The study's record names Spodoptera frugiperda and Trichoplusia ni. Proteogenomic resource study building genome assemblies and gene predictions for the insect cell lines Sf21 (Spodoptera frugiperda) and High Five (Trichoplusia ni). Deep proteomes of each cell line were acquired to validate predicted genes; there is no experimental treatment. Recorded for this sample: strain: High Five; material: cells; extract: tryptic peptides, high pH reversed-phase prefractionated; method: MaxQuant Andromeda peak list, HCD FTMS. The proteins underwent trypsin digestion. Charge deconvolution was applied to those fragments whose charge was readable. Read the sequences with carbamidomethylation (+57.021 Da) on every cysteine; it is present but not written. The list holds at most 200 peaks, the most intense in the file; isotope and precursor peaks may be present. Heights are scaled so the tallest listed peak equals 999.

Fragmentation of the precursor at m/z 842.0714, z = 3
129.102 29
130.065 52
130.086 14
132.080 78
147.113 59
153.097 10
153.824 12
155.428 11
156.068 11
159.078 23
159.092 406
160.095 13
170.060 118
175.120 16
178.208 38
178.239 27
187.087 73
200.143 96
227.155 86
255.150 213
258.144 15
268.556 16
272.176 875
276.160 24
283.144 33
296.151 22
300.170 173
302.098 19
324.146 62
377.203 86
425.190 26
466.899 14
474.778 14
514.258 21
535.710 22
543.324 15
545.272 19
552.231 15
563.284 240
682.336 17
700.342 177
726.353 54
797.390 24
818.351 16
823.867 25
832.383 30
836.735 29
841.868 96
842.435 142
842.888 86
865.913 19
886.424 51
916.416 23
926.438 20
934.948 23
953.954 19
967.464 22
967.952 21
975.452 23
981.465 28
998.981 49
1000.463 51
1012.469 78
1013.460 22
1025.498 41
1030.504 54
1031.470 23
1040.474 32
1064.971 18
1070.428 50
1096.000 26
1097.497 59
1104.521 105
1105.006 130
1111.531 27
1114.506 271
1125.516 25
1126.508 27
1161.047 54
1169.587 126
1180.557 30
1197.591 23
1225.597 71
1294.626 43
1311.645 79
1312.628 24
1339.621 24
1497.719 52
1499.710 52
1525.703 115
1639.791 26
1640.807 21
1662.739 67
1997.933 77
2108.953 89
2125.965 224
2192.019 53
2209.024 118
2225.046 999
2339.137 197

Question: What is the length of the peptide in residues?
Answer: It has 20 residues.

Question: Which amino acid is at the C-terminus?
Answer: Lysine [K].

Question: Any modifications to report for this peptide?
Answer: None to report.

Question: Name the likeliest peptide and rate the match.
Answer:
1) WIVEERPDATNVNNWHWTEK: 0.99

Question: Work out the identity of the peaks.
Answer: 147.113 is y1; 276.160 is y2; 377.203 is y3; 563.284 is y4; 700.342 is y5; 886.424 is y6; 1000.463 is y7; 1114.506 is y8; 1499.710 is y12; 998.981 is y16^2; 2125.965 is y17; 2225.046 is y18; 300.170 is b2; 1025.498 is b8; 1197.591 is b10; 1311.645 is b11; 981.465 is b16^2; 129.102 is y1-H2O; 130.086 is y1-NH3; 258.144 is y2-H2O; 545.272 is y4-H2O; 682.336 is y5-H2O; 1097.497 is y8-NH3; 2108.953 is y17-NH3; 1104.521 is y18-NH3^2; 1161.047 is y19-NH3^2; 1180.557 is b10-NH3; 1294.626 is b11-NH3; 272.176 is a2; 296.151 is int WH-CO; 324.146 is int WH; 425.190 is int HWT; 552.231 is int NNWH; 159.092 is imm(W); 160.095 is imm(W) 13C

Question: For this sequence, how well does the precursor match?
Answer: The computed m/z is 842.0716; the error is therefore -0.3 ppm.